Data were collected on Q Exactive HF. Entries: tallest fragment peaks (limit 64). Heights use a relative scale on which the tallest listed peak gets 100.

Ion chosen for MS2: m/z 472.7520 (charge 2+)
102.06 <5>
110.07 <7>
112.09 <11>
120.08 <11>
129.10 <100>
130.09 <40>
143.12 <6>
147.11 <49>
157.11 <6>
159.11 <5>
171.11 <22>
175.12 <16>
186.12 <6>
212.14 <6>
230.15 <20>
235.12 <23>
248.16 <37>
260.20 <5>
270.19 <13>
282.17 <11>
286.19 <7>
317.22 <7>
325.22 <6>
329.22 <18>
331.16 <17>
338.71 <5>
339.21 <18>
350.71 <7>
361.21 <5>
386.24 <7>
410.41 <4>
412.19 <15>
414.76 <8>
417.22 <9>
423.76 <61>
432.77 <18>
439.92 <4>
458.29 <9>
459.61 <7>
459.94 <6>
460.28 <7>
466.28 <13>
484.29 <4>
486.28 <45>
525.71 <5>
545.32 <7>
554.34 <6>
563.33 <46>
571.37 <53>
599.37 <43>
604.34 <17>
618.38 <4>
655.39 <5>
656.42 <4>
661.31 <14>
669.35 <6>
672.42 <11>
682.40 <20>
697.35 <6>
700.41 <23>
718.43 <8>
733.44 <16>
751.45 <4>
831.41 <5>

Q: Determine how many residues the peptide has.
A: The peptide is 8 residues long.

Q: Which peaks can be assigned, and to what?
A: 110.07 is imm H | 129.10 is y1-H2O | 130.09 is y1-NH3 | 143.12 is a2 | 147.11 is y1 | 171.11 is b2 | 260.20 is y2 | 282.17 is y5-H3PO4 2+ | 329.22 is y3-H3PO4 | 331.16 is y5 2+ | 338.71 is y6-H3PO4 2+ | 350.71 is b7-H3PO4 2+ | 423.76 is prec-H3PO4 2+ | 466.28 is y4-H3PO4 | 563.33 is y5-H3PO4 | 661.31 is y5 | 700.41 is b7-H3PO4 | 733.44 is y7-H3PO4 | 831.41 is y7

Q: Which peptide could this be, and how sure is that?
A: IGLPHS[Phospho]IK, probability 0.99

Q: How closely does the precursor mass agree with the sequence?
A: A theoretical m/z of 472.7519 puts the error at +0.2 ppm.

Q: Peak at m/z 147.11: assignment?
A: For m/z 147.11, the assignment is y1: the last residue (K), charge 1+.

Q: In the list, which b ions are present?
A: b2.